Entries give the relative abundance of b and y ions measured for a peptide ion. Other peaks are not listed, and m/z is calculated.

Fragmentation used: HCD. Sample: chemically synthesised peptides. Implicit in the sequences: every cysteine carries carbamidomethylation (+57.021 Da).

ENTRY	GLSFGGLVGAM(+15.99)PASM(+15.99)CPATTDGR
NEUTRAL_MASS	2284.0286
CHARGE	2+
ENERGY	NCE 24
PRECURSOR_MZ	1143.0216
Mass, Height, ion
175.119, 5.2, y1
232.140, 17.2, y2
347.167, 10.3, y3
448.215, 15.5, y4
549.263, 6.9, y5
632.340, 15.5, b7
717.353, 24.1, y7
731.409, 25.9, b8
827.355, 12.1, y16(2+)
859.467, 13.8, b10
877.383, 19.0, y8
883.897, 5.2, y17(2+)
912.408, 5.2, y18(2+)
940.919, 12.1, y19(2+)
1006.503, 44.8, b11
1014.453, 22.4, y20(2+)
1057.969, 13.8, y21(2+)
1111.451, 34.5, y10
1174.593, 5.2, b13
1279.541, 100.0, y12
1426.576, 25.9, y13
1554.635, 89.6, y15
1653.703, 22.4, y16

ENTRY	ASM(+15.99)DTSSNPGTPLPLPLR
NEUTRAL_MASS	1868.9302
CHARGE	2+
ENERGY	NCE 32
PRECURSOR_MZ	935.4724
Mass, Height, ion
159.076, 2.0, b2
175.119, 9.0, y1
306.112, 2.0, b3
385.256, 28.0, y3
421.139, 6.0, b4
498.340, 2.0, y4
522.186, 7.0, b5
530.829, 2.0, y10(2+)
595.393, 32.0, y5
609.218, 2.0, b6
708.477, 2.0, y6
805.529, 55.0, y7
810.293, 4.0, b8
906.577, 7.0, y8
963.599, 9.0, y9
964.368, 1.0, b10
1060.651, 100.0, y10
1065.415, 2.0, b11
1174.694, 16.0, y11
1261.726, 16.0, y12
1348.758, 16.0, y13
1449.806, 5.0, y14
1564.833, 7.0, y15

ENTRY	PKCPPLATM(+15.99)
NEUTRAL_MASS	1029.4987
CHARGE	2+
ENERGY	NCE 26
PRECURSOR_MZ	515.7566
Mass, Height, ion
166.053, 100.0, y1
226.155, 44.0, b2
267.101, 89.0, y2
338.138, 27.0, y3
382.710, 3.0, b7(2+)
386.186, 41.0, b3
433.234, 13.0, b8(2+)
451.222, 4.0, y4
467.230, 2.0, y8(2+)
548.275, 20.0, y5
580.291, 3.0, b5
645.328, 41.0, y6
693.375, 33.0, b6
764.412, 55.0, b7
805.358, 35.0, y7
865.460, 45.0, b8
933.453, 10.0, y8

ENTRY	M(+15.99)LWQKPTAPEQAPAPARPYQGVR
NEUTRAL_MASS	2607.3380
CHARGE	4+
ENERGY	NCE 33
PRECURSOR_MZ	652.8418
Mass, Height, ion
175.119, 8.0, y1
261.127, 9.0, b2
404.560, 2.0, y11(3+)
447.206, 9.0, b3
522.291, 19.0, y9(2+)
535.279, 1.0, b9(2+)
546.290, 7.0, y15(3+)
557.809, 8.0, y10(2+)
575.265, 2.0, b4
606.336, 100.0, y11(2+)
641.854, 30.0, y12(2+)
678.701, 2.0, y19(3+)
705.884, 35.0, y13(2+)
719.383, 7.0, y6
770.405, 16.0, y14(2+)
783.393, 2.0, b14(2+)
818.931, 38.0, y15(2+)
854.450, 6.0, y16(2+)
904.974, 6.0, y17(2+)
945.488, 2.0, b17(2+)
953.500, 31.0, y18(2+)
972.497, 7.0, b8
1017.548, 4.0, y19(2+)

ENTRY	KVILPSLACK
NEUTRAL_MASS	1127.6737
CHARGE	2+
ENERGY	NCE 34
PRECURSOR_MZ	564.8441
Mass, Height, ion
147.113, 60.4, y1
228.171, 4.2, b2
307.143, 27.1, y2
338.178, 4.2, y6(2+)
341.255, 14.6, b3
378.181, 18.8, y3
454.339, 8.3, b4
491.265, 8.3, y4
578.297, 8.3, y5
675.349, 100.0, y6
788.433, 33.3, y7
901.518, 31.3, y8
1000.586, 12.5, y9

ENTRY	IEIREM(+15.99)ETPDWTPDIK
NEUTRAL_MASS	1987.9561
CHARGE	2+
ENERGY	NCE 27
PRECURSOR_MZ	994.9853
Mass, Height, ion
147.113, 14.3, y1
260.197, 71.4, y2
472.277, 100.0, y4
573.324, 14.3, y5
759.404, 28.6, y6
873.922, 35.7, y14(2+)
874.430, 35.7, y7
971.483, 14.3, y8
1018.487, 21.4, b8
1230.567, 35.7, b10
1416.646, 14.3, b11
1517.694, 42.8, b12
1729.774, 28.6, b14

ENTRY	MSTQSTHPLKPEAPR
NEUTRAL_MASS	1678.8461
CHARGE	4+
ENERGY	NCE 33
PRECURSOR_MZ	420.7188
Mass, Height, ion
175.119, 9.0, y1
219.080, 6.0, b2
236.629, 2.0, y4(2+)
272.172, 12.0, y2
285.156, 32.0, y5(2+)
303.184, 4.0, y8(3+)
343.209, 23.0, y3
348.870, 3.0, y9(3+)
349.203, 16.0, y6(2+)
371.190, 3.0, b10(3+)
411.563, 2.0, y11(3+)
454.272, 32.0, y8(2+)
472.251, 19.0, y4
487.932, 3.0, y13(3+)
522.801, 14.0, y9(2+)
569.304, 100.0, y5
573.325, 6.0, y10(2+)
616.841, 40.0, y11(2+)
680.870, 19.0, y12(2+)
697.399, 18.0, y6
731.394, 4.0, y13(2+)
810.483, 10.0, y7
907.536, 69.0, y8
1044.595, 1.0, y9

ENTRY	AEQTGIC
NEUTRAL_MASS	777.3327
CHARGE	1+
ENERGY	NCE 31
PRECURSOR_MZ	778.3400
Mass, Height, ion
179.048, 100.0, y1
201.087, 34.0, b2
292.133, 29.0, y2
329.146, 36.0, b3
430.193, 18.0, b4
450.202, 27.0, y4
487.215, 49.0, b5
578.260, 12.0, y5
600.299, 26.0, b6

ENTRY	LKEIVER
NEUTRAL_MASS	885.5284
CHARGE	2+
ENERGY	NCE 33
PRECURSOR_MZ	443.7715
Mass, Height, ion
175.119, 28.0, y1
242.186, 7.0, b2
304.162, 3.0, y2
371.229, 6.0, b3
387.229, 17.0, y6(2+)
403.230, 12.0, y3
516.314, 27.0, y4
645.357, 100.0, y5
773.452, 17.0, y6

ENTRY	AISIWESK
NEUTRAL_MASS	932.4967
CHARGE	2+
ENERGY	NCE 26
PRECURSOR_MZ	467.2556
Mass, Height, ion
147.113, 2.0, y1
185.128, 23.0, b2
234.145, 4.0, y2
272.160, 4.0, b3
363.187, 2.0, y3
375.195, 1.0, y6(2+)
431.737, 1.0, y7(2+)
549.267, 15.0, y4
662.351, 6.0, y5
749.383, 100.0, y6
862.467, 2.0, y7